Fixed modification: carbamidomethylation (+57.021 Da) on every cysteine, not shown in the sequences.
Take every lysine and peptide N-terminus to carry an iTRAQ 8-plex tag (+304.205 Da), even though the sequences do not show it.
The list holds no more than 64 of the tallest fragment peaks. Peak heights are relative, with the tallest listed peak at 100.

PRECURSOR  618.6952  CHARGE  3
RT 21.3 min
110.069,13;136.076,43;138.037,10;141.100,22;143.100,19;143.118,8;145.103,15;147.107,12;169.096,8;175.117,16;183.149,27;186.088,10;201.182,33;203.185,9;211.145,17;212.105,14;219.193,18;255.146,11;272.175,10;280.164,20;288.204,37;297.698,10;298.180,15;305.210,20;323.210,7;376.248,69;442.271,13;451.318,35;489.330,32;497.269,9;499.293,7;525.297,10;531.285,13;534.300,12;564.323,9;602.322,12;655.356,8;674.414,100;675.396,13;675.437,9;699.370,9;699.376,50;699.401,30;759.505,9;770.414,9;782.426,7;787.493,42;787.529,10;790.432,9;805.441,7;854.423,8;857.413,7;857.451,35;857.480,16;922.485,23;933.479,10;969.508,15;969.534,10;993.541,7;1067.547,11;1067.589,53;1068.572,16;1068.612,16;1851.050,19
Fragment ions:
ion	m/z
b4	674.414
b1	376.248
y11	1067.589
y7	699.376
b5	787.493
y9	857.451
b2	489.330
tag ion	305.210
y1	175.117
y5	531.285
y11²⁺	534.300
y6	602.322
y2-NH3	255.146
y2	272.175
y11-H2O²⁺	525.297
a5	759.505
y8	770.414
Rank 1: AIQGIPLSAPASATPR
Posterior probability: 0.99
Close rivals: none
Mass error: -2.1 ppm; Explained intensity: 42%; Residues the ladder does not order: Q3-G4, P6-L7, S12-T14

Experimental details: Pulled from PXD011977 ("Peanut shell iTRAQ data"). Sample species: Arachis hypogaea. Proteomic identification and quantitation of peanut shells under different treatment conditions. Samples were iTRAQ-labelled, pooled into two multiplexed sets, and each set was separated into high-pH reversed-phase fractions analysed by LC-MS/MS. Recorded for this sample: run type: fraction series; material: shell; extract: high-pH reversed-phase peptide fraction; itraq channels: mixed treatment conditions. The enzyme used for digestion was trypsin. The spectra were recorded on TripleTOF 5600.